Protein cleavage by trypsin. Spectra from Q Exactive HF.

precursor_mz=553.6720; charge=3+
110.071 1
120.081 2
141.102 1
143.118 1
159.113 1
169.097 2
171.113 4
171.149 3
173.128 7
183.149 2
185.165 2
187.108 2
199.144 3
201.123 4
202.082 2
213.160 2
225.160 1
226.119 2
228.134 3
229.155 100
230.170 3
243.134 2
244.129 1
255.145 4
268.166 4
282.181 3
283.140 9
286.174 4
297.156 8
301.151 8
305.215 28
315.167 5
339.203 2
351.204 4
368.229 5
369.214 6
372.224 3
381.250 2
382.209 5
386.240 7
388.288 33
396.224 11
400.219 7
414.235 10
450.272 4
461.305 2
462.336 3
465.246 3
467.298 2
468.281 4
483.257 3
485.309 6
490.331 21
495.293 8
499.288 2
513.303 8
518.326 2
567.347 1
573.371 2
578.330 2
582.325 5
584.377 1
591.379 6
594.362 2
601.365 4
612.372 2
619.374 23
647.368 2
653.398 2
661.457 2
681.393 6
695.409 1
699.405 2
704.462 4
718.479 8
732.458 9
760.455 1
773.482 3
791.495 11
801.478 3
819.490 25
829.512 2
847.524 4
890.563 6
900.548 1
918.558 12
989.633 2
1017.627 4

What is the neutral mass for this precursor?
The value is 1657.994 Da, the product of (m/z − 1.00728) and 3.

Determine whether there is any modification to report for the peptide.
Yes. Modification(s): a TMTpro tag on K12.

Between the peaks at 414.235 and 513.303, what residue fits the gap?
gap=99.068; residue=valine (V); residue mass=99.068

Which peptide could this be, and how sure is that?
* LGGSVVVSLEGK[TMTpro]PL | confident

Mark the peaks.
229.155 y2, 661.457 y3, 718.479 y4, 847.524 y5, 171.113 b2, 228.134 b3, 315.167 b4, 414.235 b5, 513.303 b6, 612.372 b7, 699.405 b8, 829.512 y5-H2O, 297.156 b4-H2O, 396.224 b5-H2O, 495.293 b6-H2O, 594.362 b7-H2O, 681.393 b8-H2O, 143.118 a2, 386.240 a5, 485.309 a6, 584.377 a7, 202.082 internal-GGS, 226.119 internal-GSV-H2O, 244.129 internal-GSV, 268.166 internal-SVV-H2O, 286.174 internal-SVV, 301.151 internal-GGSV, 601.365 internal-EGK[TMTpro]-H2O, 619.374 internal-EGK[TMTpro], 732.458 internal-LEGK[TMTpro], 305.215 cleaved tag

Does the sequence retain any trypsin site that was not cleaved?
Zero.